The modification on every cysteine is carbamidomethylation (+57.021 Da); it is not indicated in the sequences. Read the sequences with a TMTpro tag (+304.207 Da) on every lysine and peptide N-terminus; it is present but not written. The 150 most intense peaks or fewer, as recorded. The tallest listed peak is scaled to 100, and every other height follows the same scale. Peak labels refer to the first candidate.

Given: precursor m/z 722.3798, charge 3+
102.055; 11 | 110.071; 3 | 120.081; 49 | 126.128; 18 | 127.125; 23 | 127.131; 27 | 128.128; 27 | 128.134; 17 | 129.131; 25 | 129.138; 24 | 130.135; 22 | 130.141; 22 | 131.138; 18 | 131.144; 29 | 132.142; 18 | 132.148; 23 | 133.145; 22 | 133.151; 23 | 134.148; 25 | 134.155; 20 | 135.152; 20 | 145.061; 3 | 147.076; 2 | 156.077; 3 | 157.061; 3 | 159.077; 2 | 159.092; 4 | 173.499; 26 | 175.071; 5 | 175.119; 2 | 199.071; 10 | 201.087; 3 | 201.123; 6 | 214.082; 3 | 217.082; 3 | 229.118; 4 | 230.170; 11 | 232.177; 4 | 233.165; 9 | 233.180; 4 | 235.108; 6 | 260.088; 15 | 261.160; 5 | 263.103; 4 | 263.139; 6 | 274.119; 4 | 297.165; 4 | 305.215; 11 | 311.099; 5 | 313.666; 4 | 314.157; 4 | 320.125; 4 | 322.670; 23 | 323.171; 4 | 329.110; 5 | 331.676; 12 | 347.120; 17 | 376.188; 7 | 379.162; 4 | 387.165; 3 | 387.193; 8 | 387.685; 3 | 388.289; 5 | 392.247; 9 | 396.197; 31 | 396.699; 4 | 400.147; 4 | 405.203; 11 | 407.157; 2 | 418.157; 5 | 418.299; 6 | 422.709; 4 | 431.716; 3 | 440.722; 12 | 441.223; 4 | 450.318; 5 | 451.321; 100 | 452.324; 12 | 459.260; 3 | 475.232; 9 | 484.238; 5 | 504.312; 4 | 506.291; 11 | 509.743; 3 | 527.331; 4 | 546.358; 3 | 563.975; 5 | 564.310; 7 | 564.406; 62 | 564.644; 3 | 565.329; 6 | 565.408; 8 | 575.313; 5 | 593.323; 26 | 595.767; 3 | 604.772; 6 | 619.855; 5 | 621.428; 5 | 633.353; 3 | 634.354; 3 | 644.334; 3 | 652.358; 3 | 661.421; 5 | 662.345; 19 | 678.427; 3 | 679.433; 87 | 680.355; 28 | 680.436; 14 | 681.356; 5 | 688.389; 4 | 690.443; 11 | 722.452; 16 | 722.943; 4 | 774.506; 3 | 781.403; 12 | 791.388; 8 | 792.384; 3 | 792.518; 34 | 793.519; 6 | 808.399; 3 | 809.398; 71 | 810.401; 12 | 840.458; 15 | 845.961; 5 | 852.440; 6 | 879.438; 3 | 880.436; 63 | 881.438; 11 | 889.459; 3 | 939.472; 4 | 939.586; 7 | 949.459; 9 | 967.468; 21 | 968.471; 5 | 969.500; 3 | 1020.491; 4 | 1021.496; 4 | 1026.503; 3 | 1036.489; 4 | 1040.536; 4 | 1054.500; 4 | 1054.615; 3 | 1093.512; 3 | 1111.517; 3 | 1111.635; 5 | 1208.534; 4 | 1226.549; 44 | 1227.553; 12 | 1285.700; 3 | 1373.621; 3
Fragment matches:
mz,ion
451.321,y1
564.406,y2
679.433,y3
792.518,y4
939.586,y5
1054.615,y6
1111.635,y7
1285.700,y9
392.247,b1
506.291,b2
593.323,b3
680.355,b4
809.398,b5
880.436,b6
967.468,b7
1054.500,b8
1111.517,b9
1226.549,b10
1373.621,b11
661.421,y3-18
774.506,y4-18
575.313,b3-18
662.345,b4-18
791.388,b5-18
949.459,b7-18
1036.489,b8-18
1093.512,b9-18
1208.534,b10-18
565.329,a3
652.358,a4
781.403,a5
852.440,a6
939.472,a7
1026.503,a8
145.061,int(SG)
147.076,int(SS-28)
157.061,int(SS-18)
159.077,int(AS)
175.071,int(SS)
199.071,int(SE-18)
201.087,int(EA)
201.123,int(LD-28)
217.082,int(SE)
229.118,int(LD)
233.165,int(FL-28)
235.108,int(DF-28)
260.088,int(SGD)
261.160,int(FL)
263.103,int(DF)
320.125,int(GDF)
347.120,int(SSGD)
376.188,int(DFL)
407.157,int(SGDF)
418.157,int(NSSE)
102.055,imm(E)
120.081,imm(F)
305.215,whole tag
126.128,reporter
127.125,reporter
127.131,reporter
128.128,reporter
128.134,reporter
129.131,reporter
129.138,reporter
130.135,reporter
130.141,reporter
131.138,reporter
131.144,reporter
132.142,reporter
132.148,reporter
133.145,reporter
133.151,reporter
134.148,reporter
134.155,reporter
135.152,reporter
452.324,y1 isotope
565.408,y2 isotope
680.436,y3 isotope
681.356,b4 isotope
792.384,b5-18 isotope
793.519,y4 isotope
810.401,b5 isotope
881.438,b6 isotope
968.471,b7 isotope
1227.553,b10 isotope
Proposed peptides:
1. SNSSEASSGDFLDLK, probability 99%
Formula: C80[13C]14H151N19[15N]4O34 | Mass error: +1.4 ppm | Source protein: Jupiter microtubule associated homolog 1 (Jpt1, P97825) | Position in protein: 85-99 | Protein's organism: Mus musculus | Observed mass: 2164.118 Da | Residues whose order the peaks leave open: none

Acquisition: Species of origin: Mus musculus. Digestion of the proteins employed trypsin. The spectra come from Orbitrap Fusion, and fragmentation was by HCD.